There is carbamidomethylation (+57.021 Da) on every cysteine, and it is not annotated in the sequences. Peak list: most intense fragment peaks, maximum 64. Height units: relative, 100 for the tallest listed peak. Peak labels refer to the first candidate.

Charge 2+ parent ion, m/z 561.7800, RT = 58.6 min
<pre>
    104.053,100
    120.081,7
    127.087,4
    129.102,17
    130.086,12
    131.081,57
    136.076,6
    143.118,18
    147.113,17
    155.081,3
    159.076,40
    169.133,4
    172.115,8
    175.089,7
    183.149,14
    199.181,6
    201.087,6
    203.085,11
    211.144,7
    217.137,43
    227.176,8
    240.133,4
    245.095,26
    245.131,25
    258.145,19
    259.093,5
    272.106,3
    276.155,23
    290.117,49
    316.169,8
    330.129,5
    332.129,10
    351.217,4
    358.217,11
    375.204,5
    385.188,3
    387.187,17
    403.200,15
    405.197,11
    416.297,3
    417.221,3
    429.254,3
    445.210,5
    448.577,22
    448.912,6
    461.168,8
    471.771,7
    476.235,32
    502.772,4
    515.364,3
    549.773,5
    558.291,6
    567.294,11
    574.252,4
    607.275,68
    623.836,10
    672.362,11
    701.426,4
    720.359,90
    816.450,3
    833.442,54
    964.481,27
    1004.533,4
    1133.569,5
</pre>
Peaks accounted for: imm. M (104.053), y_1-H2O (129.102), y_1-NH3 (130.086), a_2 (131.081), y_1 (147.113), b_2 (159.076), internal-AM-CO (175.089), internal-LI-CO (199.181), internal-AE (201.087), internal-AM (203.085), internal-ML-CO (217.137), internal-LI (227.176), internal-ML (245.131), y_2-H2O (258.145), internal-EE (259.093), b_3-H2O (272.106), y_2 (276.155), b_3 (290.117), internal-AML (316.169), internal-AEE (330.129), internal-MAE (332.129), internal-MLI (358.217), a_4 (375.204), b_4-H2O (385.188), y_3-H2O (387.187), b_4 (403.200), y_3 (405.197), y_7++ (417.221), internal-AMLI (429.254), internal-IMAE (445.210), internal-MAEE (461.168), y_4 (476.235), y_5 (607.275), y_6 (720.359), y_7 (833.442), y_8 (964.481)
Top hit: SAMLIMAEEK
Conf.: secure, 99%
Mods: none
Formula: C47H83N11O16S2
Error: -0.6 ppm
Intensity explained: 79%
Backbone bonds with an ion: 8 of 9
Taxon: Homo sapiens

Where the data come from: Organism(s): Homo sapiens. Experimental condition: method: Q Exactive, LC-MS/MS. Method used for fragmentation: HCD.